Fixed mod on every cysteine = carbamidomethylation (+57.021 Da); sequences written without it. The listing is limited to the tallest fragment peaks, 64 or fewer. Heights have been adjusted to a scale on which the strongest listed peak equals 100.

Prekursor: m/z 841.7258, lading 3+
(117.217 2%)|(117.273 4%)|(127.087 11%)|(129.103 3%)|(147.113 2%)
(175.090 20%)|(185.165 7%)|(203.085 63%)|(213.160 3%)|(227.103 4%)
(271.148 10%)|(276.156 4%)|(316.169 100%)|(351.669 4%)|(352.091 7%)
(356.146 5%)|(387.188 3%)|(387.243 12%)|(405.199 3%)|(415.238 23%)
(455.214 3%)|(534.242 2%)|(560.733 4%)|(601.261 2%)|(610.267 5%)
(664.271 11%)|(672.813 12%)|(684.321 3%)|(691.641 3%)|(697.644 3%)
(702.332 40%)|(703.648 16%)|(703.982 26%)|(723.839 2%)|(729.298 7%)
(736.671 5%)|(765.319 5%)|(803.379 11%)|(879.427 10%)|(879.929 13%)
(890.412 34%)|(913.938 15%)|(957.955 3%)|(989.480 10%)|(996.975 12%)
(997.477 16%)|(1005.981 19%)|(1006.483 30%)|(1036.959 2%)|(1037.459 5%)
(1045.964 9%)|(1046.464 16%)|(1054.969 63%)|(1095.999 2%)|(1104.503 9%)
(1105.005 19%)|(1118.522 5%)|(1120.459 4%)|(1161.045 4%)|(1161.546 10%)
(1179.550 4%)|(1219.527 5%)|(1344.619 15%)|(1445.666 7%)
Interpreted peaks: y1-H2O at 129.10, y1 at 147.11, a2 at 175.09, internal IV-CO at 185.17, b2 at 203.09, internal IV at 213.16, internal PE at 227.10, y2 at 276.16, b3 at 316.17, y6^2 at 351.67, internal PSS(ph) at 352.09, internal PEE at 356.15, y3-H2O at 387.19, a4 at 387.24, y3 at 405.20, b4 at 415.24, internal PEEV at 455.21, y4 at 534.24, internal PSS(ph)PSK at 664.27, y12^2 at 672.81, y6-H2O at 684.32, y6 at 702.33, y20^3 at 736.67, y7 at 803.38, y16^2 at 879.43, y16^2 isotope at 879.93, y8 at 890.41, y17-H3PO4^2 at 913.94, y9 at 989.48, y19-H3PO4^2 at 1005.98, y19-H3PO4^2 isotope at 1006.48, y19-H2O^2 at 1045.96, y19-NH3^2 at 1046.46, y19^2 at 1054.97, y20-NH3^2 at 1096.00, y20^2 at 1104.50, y20^2 isotope at 1105.01, y10 at 1118.52, y21^2 at 1161.05, b11-H2O at 1161.55, b11 at 1179.55, y12 at 1344.62, y13 at 1445.67
Best match: AMIVPSS(ph)PSKTPEEVSTPAEEEK (98%)
PTMs: phosphorylation on S7 | Formula: C104H172N25O43PS | Monoisotopic mass: 2522.1499 Da | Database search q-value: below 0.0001 | Taxon: Homo sapiens | Observed mass: 2522.156 Da | Residues the ladder does not order: A1-M2, P5-S7, P8-K10, P12-E13, P18-A19

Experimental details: Species of origin: Homo sapiens. Protease used: trypsin. Note that the data were acquired on Q Exactive HF with HCD fragmentation.